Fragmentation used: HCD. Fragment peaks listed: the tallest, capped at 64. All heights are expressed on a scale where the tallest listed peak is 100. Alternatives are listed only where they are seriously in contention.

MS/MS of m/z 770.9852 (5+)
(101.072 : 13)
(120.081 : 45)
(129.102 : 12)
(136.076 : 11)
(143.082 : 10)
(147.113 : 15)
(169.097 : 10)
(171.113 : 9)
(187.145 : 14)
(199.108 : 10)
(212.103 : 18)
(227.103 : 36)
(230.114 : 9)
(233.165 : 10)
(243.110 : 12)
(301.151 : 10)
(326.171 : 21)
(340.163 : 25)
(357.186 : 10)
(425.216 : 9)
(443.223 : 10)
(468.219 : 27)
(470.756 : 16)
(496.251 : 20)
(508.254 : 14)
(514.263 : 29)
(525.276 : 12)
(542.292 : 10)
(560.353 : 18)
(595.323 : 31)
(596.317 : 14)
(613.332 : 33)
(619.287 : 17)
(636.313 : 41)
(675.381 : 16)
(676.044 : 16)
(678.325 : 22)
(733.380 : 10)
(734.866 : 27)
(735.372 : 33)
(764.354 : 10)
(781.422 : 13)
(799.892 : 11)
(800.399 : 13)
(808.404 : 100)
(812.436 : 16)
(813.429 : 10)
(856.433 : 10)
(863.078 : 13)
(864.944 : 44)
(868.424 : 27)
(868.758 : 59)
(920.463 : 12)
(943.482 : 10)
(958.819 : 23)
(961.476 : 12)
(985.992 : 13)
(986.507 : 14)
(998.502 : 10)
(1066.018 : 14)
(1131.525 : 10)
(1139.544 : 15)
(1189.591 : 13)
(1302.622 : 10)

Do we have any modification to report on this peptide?
Yes (carbamidomethylation on C18).

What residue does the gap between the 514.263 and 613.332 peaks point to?
The gap equals 99.069 and corresponds to valine (V), which has a residue mass of 99.068.

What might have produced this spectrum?
AAATQAVPAPNQQPEVFC(cam)NQIFINNEWHDAVSRK - 99%

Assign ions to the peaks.
101.072,immonium Q
120.081,immonium F
129.102,y1-H2O
143.082,b2
147.113,y1
169.097,int PA
171.113,int AV
199.108,int PE-CO
212.103,int PN
227.103,int PE
230.114,int TQ
243.110,int NQ
301.151,int ATQ
326.171,int PEV
340.163,int PNQ
425.216,b5-H2O
443.223,b5
468.219,int PNQQ
496.251,b6-H2O
508.254,int PAPNQ
514.263,b6
560.353,y5
595.323,b7-H2O
613.332,b7
636.313,int PAPNQQ
675.381,y6
678.325,y11++
734.866,y12++
735.372,y12++ isotope
781.422,b9
799.892,y13-NH3++
800.399,y13-NH3++ isotope
808.404,y13++
812.436,y7
856.433,y14-NH3++
864.944,y14++
868.424,y21+++
868.758,y21+++ isotope
920.463,y15-NH3++
985.992,y16++
1066.018,y17++
1139.544,y18++

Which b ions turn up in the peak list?
b2, b5, b6, b7 and b9.

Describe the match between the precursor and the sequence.
Against the calculated m/z of 770.9802, the error is +6.5 ppm.